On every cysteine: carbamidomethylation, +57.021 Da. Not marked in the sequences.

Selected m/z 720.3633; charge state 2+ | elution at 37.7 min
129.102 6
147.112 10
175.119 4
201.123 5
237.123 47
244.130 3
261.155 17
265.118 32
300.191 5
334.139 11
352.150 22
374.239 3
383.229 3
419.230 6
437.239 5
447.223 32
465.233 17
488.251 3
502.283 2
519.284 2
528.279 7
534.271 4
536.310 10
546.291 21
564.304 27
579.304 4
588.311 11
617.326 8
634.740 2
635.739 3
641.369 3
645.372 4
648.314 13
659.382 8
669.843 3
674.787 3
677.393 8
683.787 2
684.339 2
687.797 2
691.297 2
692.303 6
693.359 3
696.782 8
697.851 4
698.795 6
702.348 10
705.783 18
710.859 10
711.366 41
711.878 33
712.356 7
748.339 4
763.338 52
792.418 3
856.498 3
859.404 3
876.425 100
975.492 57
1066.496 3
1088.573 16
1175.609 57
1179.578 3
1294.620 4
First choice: TYSLVLDNCINK
P(correct): 99%
Calculated monoisotopic mass: 1438.7126 Da
Cleavages seen: 11 of 11
Neutral mass: 1438.712 Da
Peak labels:
ion	m/z
y7+	876.425
y8+	975.492
y10+	1175.609
y6+	763.338
a2+	237.123
p-H2O++	711.366
b2+	265.118
b4-H2O+	447.223
b5+	564.304
b3+	352.150
b5-H2O+	546.291
y2+	261.155
b4+	465.233
y9+	1088.573
y5+	648.314
b3-H2O+	334.139
y10++	588.311
y1+	147.112
a5+	536.310
b6+	677.393
b6-H2O+	659.382
y1-H2O+	129.102
SL internal	201.123
a4+	437.239
SLV internal	300.191
y10-H2O++	579.304
y4+	534.271
y7-NH3+	859.404
b9+	1066.496
y8++	488.251
b10+	1179.578
y11++	669.843
b7+	792.418
y2-NH3+	244.130
y3+	374.239

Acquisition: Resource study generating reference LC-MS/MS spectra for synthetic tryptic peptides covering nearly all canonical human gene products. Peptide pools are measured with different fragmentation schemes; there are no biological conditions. Recorded for this sample: run type: standard. Method used for fragmentation: HCD. Material: synthetic peptides.